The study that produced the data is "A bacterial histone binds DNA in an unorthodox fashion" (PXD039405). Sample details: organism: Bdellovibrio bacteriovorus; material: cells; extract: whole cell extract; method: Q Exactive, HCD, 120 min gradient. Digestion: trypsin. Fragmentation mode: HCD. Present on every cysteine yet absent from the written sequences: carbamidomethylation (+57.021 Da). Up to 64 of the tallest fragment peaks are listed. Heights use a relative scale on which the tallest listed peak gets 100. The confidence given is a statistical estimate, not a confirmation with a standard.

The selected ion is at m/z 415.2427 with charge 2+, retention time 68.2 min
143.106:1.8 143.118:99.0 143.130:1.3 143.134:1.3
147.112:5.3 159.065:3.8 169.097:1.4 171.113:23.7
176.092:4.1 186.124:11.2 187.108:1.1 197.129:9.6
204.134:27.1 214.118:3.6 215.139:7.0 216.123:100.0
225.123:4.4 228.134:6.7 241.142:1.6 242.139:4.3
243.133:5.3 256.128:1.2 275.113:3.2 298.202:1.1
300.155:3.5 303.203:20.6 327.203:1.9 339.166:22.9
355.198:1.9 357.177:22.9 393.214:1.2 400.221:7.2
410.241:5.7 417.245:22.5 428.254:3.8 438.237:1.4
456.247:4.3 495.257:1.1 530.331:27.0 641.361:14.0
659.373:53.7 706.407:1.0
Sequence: GLEINVGK
Confidence: 0.99
Formula: C36H64N10O12
Calculated mass: 828.4705 Da
Precursor mass error: +0.4 ppm
Share of listed intensity explained: 72%
Cleavages seen: 6 of 7
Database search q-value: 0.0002
Protein: Dihydrolipoyl dehydrogenase (lpdA, Q6MJP0)
Observed mass: 828.471 Da
Order not shown by the fragments: G1-L2
Assigned peaks: 143.118: a2, 147.112: y1, 171.113: b2, 186.124: y2-H2O, 187.108: y2-NH3, 204.134: y2, 214.118: NV internal, 215.139: LE-CO internal, 225.123: LE-H2O internal, 228.134: IN internal, 243.133: LE internal, 300.155: b3, 303.203: y3, 327.203: INV internal, 339.166: EIN-H2O internal, 357.177: EIN internal, 400.221: y4-NH3, 417.245: y4, 456.247: EINV internal, 530.331: y5, 641.361: y6-H2O, 659.373: y6